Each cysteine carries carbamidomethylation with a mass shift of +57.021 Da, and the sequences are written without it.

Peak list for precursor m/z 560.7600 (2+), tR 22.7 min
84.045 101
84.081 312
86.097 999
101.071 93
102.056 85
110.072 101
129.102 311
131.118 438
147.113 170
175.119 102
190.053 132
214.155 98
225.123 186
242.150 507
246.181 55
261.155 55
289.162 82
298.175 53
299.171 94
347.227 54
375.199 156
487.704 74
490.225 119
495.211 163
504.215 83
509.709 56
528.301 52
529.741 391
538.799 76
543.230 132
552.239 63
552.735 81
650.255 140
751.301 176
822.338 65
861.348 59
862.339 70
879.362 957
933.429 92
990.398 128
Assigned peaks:
mz,ion
84.045,Imm-Q-NH3
84.081,Imm-K-NH3
86.097,Imm-L/I
101.071,Imm-Q
129.102,y1-H2O
147.113,y1
214.155,a2
225.123,b2-NH3
242.150,b2
261.155,y2
299.171,b3
375.199,y3
490.225,y4
495.211,y9-H2O++
504.215,y9++
552.239,precursor-NH3++
650.255,y5
751.301,y6
822.338,y7
861.348,y8-H2O
862.339,y8-NH3
879.362,y8
990.398,y9-NH3
ID: LQGATCN(+0.98)NNK (prob. 95%)
Monoisotopic mass: 1119.4979 Da
Precursor mass error: +6.8 ppm
Matched intensity: 71%
Bonds covered: 9 of 9
Protein: Cytoplasmic dynein 1 heavy chain 1 (DYNC1H1, Q14204)
Position in protein: 4565-4574
Taxon: Homo sapiens

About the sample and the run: The sample was obtained from Homo sapiens. Tandem mass spectra were obtained by HCD.